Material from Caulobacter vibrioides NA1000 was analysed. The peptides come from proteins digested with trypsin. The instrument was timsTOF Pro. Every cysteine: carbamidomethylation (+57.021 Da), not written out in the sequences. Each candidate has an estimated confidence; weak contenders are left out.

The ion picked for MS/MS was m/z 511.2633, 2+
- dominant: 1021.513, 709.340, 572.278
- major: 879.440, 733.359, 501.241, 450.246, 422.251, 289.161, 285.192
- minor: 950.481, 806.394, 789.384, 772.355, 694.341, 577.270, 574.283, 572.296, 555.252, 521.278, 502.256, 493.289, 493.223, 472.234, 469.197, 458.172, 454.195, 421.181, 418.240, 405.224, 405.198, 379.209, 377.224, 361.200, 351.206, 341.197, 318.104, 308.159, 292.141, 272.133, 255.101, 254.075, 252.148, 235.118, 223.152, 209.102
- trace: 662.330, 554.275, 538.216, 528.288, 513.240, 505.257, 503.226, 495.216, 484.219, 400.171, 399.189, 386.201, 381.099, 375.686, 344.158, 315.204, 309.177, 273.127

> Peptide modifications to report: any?
Nope.

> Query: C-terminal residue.
It is arginine (R).

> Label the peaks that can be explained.
y2 +NR 289.161; y4 +PD 501.241; y5 +A 572.278; y6 +H 709.340; y8 +GL 879.440; y9 +A 950.481; b5 450.246; b6 +A 521.278; b8 +PD 733.359; y2-NH3 272.133; y4-NH3 484.219; y5-NH3 555.252; a5 422.251; a6 493.289; precursor-H2O^2 502.256; precursor 1021.513; HA internal 209.102; AGLH internal 379.209; HAPD internal 421.181

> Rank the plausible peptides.
AAGLHAPDNR (confidence 99%)